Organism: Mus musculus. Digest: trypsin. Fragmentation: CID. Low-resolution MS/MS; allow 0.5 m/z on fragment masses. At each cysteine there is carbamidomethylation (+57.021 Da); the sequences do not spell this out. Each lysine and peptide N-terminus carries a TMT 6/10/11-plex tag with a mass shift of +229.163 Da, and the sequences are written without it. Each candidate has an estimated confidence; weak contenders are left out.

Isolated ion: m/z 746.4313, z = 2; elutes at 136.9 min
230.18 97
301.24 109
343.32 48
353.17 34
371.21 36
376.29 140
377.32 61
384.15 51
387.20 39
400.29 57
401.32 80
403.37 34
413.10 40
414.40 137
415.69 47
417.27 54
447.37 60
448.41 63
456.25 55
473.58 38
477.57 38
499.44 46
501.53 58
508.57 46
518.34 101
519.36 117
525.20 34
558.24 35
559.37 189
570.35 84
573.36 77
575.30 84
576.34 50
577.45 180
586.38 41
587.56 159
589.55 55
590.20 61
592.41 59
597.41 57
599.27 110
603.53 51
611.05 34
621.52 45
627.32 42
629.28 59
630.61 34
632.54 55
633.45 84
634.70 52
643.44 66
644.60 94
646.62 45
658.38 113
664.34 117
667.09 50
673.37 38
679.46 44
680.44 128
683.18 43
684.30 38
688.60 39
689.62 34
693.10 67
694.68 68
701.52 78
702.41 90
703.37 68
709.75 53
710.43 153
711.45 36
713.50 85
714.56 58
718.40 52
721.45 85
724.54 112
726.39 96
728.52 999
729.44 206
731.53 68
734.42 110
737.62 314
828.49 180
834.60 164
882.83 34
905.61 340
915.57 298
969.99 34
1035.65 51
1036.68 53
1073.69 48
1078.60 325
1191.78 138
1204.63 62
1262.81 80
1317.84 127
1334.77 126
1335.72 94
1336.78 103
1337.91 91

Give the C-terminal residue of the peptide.
Arginine (R).

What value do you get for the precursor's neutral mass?
1490.848 Da, calculated as (m/z − 1.00728) × 2.

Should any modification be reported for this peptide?
The answer is no.

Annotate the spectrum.
658.38,y6
828.49,y8 +GI
915.57,y9 +S
1078.60,y10 +Y
1191.78,y11 +L
301.24,b1 +A
414.40,b2 +L
577.45,b3 +Y
664.34,b4 +S
721.45,b5 +G
834.60,b6 +I
905.61,b7 +A
1073.69,b9 +PA
1317.84,b11 +ML
401.32,y3-18
570.35,y5-17
559.37,b3-18
587.56,y5 or y11-18^2
737.62,parent-18^2

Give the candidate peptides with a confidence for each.
ALYSGIAPAMLR (firm)

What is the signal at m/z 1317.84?
m/z 1317.84 = b11; the first 11 residues (ALYSGIAPAML), charge 1+.

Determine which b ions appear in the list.
b1, b2, b3, b4, b5, b6, b7, b9 and b11.

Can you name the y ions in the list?
y6, y8, y9, y10 and y11.

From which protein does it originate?
Kidney mitochondrial carrier protein 1 (Slc25a30, Q9CR58), residues 67 to 78.